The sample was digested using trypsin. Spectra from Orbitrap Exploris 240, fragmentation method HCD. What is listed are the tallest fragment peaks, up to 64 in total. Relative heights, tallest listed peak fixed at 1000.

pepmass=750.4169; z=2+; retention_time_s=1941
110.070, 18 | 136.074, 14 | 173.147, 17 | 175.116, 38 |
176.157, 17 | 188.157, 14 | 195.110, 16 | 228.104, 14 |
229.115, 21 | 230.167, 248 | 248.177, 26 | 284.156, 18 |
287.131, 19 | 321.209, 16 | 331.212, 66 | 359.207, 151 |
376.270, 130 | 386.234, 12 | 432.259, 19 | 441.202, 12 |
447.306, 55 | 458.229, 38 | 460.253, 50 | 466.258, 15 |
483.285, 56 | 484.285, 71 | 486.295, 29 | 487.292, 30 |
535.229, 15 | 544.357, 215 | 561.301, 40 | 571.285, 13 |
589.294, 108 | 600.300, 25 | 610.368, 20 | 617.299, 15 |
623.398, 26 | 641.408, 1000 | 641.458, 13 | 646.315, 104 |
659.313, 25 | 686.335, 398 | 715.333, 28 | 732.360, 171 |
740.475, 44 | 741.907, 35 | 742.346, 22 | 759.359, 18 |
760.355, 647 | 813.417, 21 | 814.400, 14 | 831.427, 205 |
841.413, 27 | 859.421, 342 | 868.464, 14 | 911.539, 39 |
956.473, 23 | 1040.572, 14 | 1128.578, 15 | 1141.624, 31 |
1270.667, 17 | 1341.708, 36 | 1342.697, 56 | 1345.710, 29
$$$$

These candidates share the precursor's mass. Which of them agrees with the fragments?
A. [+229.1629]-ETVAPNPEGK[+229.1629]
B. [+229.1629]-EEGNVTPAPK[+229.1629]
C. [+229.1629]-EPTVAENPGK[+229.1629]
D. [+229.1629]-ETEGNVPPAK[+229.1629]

D

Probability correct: 99%
Peak labels: 195.11 internal PP | 230.17 cleaved tag | 331.21 a1 | 359.21 b1 | 376.27 y1 | 432.26 a2 | 447.31 y2 | 460.25 b2 | 544.36 y3 | 561.30 a3 | 571.29 b3-H2O | 589.29 b3 | 623.40 y4-H2O | 641.41 y4 | 646.32 b4 | 732.36 a5 | 740.48 y5 | 741.91 precursor-NH3²⁺ | 742.35 b5-H2O | 760.36 b5 | 831.43 a6 | 841.41 b6-H2O | 859.42 b6 | 911.54 y7 | 956.47 b7 | 1040.57 y8 | 1141.62 y9